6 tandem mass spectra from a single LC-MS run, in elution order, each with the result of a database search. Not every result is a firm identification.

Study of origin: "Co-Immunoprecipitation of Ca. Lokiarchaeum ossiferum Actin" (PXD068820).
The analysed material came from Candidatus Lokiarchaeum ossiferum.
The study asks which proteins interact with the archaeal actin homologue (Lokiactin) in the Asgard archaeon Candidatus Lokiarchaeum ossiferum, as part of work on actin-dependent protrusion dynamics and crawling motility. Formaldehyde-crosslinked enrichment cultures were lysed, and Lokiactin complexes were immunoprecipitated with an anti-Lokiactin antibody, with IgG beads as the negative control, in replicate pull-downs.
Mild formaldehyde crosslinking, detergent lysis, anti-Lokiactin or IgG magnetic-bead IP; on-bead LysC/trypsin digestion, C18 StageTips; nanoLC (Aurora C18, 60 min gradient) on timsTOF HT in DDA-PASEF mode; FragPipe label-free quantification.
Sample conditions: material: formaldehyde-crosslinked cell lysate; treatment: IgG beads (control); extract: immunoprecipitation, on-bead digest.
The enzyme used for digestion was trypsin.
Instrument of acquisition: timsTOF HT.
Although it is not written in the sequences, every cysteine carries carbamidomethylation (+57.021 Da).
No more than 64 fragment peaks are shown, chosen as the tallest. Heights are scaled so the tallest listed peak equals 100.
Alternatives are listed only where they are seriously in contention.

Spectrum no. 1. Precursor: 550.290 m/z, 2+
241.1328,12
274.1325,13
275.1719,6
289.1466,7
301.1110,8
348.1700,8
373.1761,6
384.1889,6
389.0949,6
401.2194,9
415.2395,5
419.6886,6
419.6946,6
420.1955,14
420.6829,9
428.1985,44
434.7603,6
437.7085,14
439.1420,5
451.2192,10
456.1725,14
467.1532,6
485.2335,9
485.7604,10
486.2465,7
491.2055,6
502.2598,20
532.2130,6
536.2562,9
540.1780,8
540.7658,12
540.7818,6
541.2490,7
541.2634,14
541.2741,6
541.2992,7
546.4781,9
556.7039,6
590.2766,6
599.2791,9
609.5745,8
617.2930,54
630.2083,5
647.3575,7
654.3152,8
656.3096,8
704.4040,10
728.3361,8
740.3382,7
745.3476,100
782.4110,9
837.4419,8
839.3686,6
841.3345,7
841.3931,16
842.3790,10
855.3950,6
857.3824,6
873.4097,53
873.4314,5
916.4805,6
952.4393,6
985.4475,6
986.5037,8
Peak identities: y3+ +PER 401.2194 | y4+ +T 502.2598 | y5+ +D 617.2930 | y6+ +Q 745.3476 | y6++ 373.1761 | y7+ +Q 873.4097 | y8+ +L 986.5037 | y3-NH3+ 384.1889 | y4-NH3+ 485.2335 | y5-H2O+ 599.2791 | y7-H2O+ 855.3950 | y7-H2O++ 428.1985
Plausible peptides: {"LLQQDTPER": "99%"}
Modified residues: none | Molecular formula: C46H78N14O17

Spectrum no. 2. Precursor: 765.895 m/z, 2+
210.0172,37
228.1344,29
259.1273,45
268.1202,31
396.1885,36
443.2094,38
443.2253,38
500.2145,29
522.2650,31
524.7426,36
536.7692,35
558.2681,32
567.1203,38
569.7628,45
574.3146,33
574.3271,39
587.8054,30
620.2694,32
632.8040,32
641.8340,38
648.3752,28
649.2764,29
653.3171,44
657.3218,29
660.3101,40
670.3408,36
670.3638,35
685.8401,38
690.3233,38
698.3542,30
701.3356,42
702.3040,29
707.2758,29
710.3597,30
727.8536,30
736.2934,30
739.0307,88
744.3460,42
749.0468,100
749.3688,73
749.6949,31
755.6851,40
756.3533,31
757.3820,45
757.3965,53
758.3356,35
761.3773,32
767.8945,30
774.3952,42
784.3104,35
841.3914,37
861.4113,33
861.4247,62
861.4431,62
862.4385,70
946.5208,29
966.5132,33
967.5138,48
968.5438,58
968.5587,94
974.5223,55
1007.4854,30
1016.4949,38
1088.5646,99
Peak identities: y5+ 574.3146 | y7+ +AE 774.3952 | y8+ +S 861.4247 | y9+ +L 974.5223 | y10+ +N 1088.5646 | b2+ +IN 228.1344 | b4+ +NT 443.2253 | b6+ +NL 670.3408 | b7+ +S 757.3820 | b6-NH3+ 653.3171
Plausible peptides: {"INNTNLSAEEVAQK": "90%"}
Modified residues: none | Molecular formula: C63H107N19O25

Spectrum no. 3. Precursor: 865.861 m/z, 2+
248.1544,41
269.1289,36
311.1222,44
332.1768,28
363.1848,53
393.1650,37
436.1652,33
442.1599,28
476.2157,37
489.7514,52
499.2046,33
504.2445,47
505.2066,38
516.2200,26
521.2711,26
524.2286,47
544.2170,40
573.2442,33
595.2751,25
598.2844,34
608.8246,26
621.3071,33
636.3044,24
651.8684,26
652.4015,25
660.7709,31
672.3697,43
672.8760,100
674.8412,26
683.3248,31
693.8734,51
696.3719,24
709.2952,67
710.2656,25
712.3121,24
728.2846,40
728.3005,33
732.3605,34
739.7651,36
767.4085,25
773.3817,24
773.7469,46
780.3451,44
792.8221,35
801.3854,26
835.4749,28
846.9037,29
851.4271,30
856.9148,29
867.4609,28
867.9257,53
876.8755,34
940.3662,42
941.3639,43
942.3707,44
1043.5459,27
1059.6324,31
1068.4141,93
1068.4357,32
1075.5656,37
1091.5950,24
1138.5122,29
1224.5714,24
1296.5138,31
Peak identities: y3+ +DTK 363.1848 | y5+ +WC 709.2952 | y6+ +A 780.3451 | y7+ +C 940.3662 | y8+ +Q 1068.4141 | y11++ +CNL 728.3005 | b4+ 436.1652 | y4-H2O+ 505.2066 | y7+ iso1 941.3639 | y7+ iso2 942.3707
Plausible peptides: {"FAGCNLQCAWCDTK": "99%"}
Modified residues: only the fixed ones | Molecular formula: C72H107N21O23S3

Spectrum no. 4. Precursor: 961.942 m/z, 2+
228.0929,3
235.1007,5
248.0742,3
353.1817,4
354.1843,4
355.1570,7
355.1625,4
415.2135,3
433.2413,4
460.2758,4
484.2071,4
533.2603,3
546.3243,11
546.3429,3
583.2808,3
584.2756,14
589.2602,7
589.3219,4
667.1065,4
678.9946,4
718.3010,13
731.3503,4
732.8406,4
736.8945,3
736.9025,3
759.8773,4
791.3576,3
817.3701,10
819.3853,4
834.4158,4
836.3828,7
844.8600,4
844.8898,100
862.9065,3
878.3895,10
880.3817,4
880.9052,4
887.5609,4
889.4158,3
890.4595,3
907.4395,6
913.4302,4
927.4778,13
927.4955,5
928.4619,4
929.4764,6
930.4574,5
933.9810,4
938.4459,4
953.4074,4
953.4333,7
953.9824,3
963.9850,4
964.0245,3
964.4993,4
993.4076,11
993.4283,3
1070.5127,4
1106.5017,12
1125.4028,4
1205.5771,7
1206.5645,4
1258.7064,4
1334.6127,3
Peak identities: y4+ 460.2758 | y5+ +E 589.3219 | y7+ +EC 878.3895 | y8+ +D 993.4283 | y9+ +I 1106.5017 | y10+ +V 1205.5771 | y11+ +E 1334.6127 | y14++ +PEQ 844.8898 | b5+ 589.2602 | b6+ +E 718.3010 | b7+ +V 817.3701 | b8+ +I 930.4574 | y14-NH3++ 836.3828 | b8-NH3+ 913.4302 | precursor-NH3++ 953.4333 | int(PEQ) 355.1625
Plausible peptides: {"YAPEQEVIDECEEIAK": "99%"}
Modified residues: only the fixed ones | Molecular formula: C82H127N19O32S

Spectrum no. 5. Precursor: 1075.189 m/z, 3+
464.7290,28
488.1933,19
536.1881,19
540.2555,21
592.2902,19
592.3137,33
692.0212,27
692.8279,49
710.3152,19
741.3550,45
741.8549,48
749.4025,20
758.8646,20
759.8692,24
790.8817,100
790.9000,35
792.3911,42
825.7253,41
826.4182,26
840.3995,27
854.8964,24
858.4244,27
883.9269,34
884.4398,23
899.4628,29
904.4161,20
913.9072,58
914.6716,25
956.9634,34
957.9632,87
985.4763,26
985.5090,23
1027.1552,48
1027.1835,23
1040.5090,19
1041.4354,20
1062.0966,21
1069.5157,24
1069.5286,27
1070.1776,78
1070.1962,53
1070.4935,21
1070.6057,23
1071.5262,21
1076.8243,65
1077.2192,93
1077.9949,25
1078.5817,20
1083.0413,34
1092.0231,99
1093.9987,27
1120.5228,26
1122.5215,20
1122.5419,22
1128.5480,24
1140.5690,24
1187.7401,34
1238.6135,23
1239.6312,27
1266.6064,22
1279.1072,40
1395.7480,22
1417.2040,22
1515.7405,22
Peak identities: y5+ 592.3137 | y10+ 1140.5690 | y14+ 1515.7405 | y23++ 1279.1072 | b12++ 741.3550 | b13++ +V 790.8817 | b16++ +QGF 956.9634 | b17++ +G 985.4763 | b19++ +NV 1092.0231 | b20++ +G 1120.5228 | y10-H2O+ 1122.5419 | b19-H2O++ 1083.0413 | precursor-NH3+++ 1069.5157 | b12++ iso1 741.8549
Plausible peptides: {"RHNMKPEECTVVVQGFGNVGQYTCLTAK": "90%"}
Modified residues: only the fixed ones | Molecular formula: C137H219N41O43S3

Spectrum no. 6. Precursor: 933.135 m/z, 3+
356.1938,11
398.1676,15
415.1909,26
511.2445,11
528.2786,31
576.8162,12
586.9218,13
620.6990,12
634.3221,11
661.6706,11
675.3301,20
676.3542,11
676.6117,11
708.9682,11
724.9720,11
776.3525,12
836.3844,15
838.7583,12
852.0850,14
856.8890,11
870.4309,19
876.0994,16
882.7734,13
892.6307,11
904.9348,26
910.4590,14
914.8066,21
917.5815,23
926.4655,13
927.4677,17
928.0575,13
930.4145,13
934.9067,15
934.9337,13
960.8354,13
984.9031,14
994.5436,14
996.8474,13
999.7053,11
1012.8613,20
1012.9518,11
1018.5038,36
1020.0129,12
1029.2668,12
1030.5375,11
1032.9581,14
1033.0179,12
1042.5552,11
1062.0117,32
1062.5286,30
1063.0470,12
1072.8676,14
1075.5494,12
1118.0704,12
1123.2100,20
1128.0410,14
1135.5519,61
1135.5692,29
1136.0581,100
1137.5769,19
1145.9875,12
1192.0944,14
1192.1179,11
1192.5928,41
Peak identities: y13++ 676.3542 | y17++ 904.9348 | y19++ +NL 1018.5038 | y20++ +S 1062.0117 | y21++ +F 1135.5519 | y22++ +I 1192.0944 | b5+ 415.1909 | b6+ +I 528.2786 | b5-NH3+ 398.1676 | b6-NH3+ 511.2445 | precursor-NH3+++ 927.4677 | int(GANI) 356.1938 | y21++ iso1 1136.0581
Plausible peptides: {"ATGANIFSNLDDLNAEGLGHAGLIEER": "60%", "another sequence or form": "40%"}